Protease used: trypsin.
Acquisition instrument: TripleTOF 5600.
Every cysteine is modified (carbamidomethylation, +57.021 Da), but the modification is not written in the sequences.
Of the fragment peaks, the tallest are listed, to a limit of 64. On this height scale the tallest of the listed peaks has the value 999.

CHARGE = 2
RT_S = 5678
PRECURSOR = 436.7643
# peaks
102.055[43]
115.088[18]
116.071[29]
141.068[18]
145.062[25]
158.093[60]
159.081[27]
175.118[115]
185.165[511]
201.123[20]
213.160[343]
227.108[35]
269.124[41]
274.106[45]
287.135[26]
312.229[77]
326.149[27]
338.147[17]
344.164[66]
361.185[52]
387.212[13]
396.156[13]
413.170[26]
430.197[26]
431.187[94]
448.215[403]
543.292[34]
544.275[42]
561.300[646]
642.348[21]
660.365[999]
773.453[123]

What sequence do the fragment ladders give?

Precursor neutral mass is 871.514 Da (m/z 436.7643, charge state 2+).

In the y series, reading runs from the C-terminus and begins at water plus a proton (19.018):
y1 175.118: +156.100 = R
y ion 361.185: +186.067 = a gap (could be W, or A + D, or E + G, in either order)
y ion 448.215: +87.030 = S
y ion 561.300: +113.085 = L/I
y ion 660.365: +99.065 = V
y ion 773.453: +113.088 = L/I
From the last y ion up to MH+: 99.07 = V

b-ion series, N-terminus onward, starting at 1.007 (a proton):
b2 213.160: +212.153 = a gap (could be L/I + V, in either order)
b3 312.229: +99.069 = V

Reading, N- to C-terminus: VLVLS<gap 186.067>R (unresolved stretches are given as masses). Read L as L or I.

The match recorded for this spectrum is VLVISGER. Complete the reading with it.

186.067 = GE (calculated 186.064)
The peptide's calculated mass is 871.513 Da.

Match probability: 0.99
Marked peaks: 102.06 is imm E, 145.06 is int SG, 158.09 is y1-NH3, 175.12 is y1, 185.17 is a2, 201.12 is int IS, 213.16 is b2, 274.11 is int SGE, 287.14 is y2-NH3, 312.23 is b3, 361.19 is y3, 431.19 is y4-NH3, 448.22 is y4, 543.29 is y5-H2O, 544.28 is y5-NH3, 561.30 is y5, 660.37 is y6, 773.45 is y7